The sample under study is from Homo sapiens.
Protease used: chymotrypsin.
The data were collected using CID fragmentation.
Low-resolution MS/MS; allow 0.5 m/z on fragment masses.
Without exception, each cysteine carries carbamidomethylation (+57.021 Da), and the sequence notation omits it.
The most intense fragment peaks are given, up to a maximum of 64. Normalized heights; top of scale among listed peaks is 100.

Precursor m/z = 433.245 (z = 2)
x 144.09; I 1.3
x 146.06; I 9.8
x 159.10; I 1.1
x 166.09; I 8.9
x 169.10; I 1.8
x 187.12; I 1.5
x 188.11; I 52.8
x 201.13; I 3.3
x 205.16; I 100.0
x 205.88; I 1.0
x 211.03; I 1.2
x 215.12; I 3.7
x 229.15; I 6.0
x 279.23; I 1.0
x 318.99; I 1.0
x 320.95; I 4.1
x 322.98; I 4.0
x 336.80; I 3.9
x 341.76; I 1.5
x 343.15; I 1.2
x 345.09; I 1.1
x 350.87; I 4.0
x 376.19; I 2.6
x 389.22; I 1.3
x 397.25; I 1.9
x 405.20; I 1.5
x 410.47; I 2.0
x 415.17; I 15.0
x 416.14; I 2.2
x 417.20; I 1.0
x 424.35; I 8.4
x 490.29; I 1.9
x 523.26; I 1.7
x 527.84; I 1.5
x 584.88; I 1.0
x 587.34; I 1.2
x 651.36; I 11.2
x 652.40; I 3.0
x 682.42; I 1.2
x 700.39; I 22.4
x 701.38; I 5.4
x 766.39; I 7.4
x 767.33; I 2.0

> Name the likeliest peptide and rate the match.
VDKFPLF, probability 99%

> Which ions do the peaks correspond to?
700.39: b6 | 651.36: y5 | 166.09: y1 | 424.35: p-H2O²⁺ | 766.39: y6 | 701.38: b6 13C | 350.87: b6²⁺ | 215.12: b2 | 652.40: y5 13C | 376.19: y3 | 767.33: y6 13C

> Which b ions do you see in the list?
b2 and b6.

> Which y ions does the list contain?
y1, y3, y5 and y6.

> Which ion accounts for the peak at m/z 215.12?
m/z 215.12 is b2: the first 2 residues (VD), charge 1+.

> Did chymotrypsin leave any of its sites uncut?
1 missed, following L6.